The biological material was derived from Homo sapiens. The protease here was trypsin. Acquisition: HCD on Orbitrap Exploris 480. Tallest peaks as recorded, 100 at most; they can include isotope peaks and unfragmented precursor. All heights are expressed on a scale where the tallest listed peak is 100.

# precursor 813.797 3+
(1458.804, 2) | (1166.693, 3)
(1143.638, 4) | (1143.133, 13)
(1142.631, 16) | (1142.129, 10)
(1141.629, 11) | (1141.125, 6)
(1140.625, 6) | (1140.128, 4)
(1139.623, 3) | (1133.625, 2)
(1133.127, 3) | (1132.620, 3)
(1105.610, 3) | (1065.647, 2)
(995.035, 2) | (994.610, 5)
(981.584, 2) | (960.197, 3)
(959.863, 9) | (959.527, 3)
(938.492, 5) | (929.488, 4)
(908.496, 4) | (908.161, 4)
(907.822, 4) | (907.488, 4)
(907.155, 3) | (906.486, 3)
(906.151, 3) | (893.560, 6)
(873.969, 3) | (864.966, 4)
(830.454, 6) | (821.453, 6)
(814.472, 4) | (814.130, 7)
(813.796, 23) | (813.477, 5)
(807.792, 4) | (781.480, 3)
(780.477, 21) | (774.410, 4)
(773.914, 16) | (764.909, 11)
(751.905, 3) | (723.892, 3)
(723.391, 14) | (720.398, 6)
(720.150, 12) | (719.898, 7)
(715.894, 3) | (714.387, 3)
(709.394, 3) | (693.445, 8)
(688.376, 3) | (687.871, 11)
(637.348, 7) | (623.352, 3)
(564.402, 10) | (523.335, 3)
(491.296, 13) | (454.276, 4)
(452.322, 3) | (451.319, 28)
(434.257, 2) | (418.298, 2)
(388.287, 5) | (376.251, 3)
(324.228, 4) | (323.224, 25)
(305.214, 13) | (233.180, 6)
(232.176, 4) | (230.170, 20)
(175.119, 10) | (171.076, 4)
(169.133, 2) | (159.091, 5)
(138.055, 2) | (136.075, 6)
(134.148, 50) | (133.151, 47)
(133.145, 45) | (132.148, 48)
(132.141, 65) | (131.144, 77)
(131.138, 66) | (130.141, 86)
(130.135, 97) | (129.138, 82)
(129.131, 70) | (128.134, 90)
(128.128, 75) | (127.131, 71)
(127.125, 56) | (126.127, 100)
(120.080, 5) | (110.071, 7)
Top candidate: [TMTpro]-Q[Deamidated]K[TMTpro]DYETATLSEIK[TMTpro] 99%
Modified residues: a TMTpro tag on the N-terminus, deamidation on Q1, a TMTpro tag on K2 and a TMTpro tag on K13; Monoisotopic mass: 2438.3726 Da; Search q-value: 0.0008; Protein: Alpha-actinin-1 (ACTN1, P12814); Protein positions: 419-431; Species: Homo sapiens; Neutral mass: 2438.369 Da; Residues the ladder does not order: K2-D3, Y4-E5
Fragment ions: 451.319 is y1 +K[TMTpro], 564.402 is y2 +I, 693.445 is y3 +E, 780.477 is y4 +S, 893.560 is y5 +L, 994.610 is y6 +T, 1065.647 is y7 +A, 1166.693 is y8 +T, 1458.804 is y10 +YE, 434.257 is b1 +[TMTpro]-Q[Deamidated], 981.584 is b3 +K[TMTpro]D, 491.296 is b3++, 637.348 is b5++ +YE, 687.871 is b6++ +T, 723.391 is b7++ +A, 773.914 is b8++ +T, 830.454 is b9++ +L, 873.969 is b10++ +S, 938.492 is b11++ +E, 995.035 is b12++ +I, 714.387 is b7-H2O++, 764.909 is b8-H2O++, 821.453 is b9-H2O++, 864.966 is b10-H2O++, 929.488 is b11-H2O++, 807.792 is parent-H2O+++, 813.796 is parent+++, 136.075 is immonium Y, 305.214 is intact tag, 126.127 is tag reporter, 127.125 is tag reporter, 127.131 is tag reporter, 128.128 is tag reporter, 128.134 is tag reporter, 129.131 is tag reporter, 129.138 is tag reporter, 130.135 is tag reporter, 130.141 is tag reporter, 131.138 is tag reporter, 131.144 is tag reporter, 132.141 is tag reporter, 132.148 is tag reporter, 133.145 is tag reporter, 133.151 is tag reporter, 134.148 is tag reporter, 452.322 is y1 iso1, 688.376 is b6++ iso1, 723.892 is b7++ iso1, 774.410 is b8++ iso1, 781.480 is y4 iso1, 814.130 is parent+++ iso1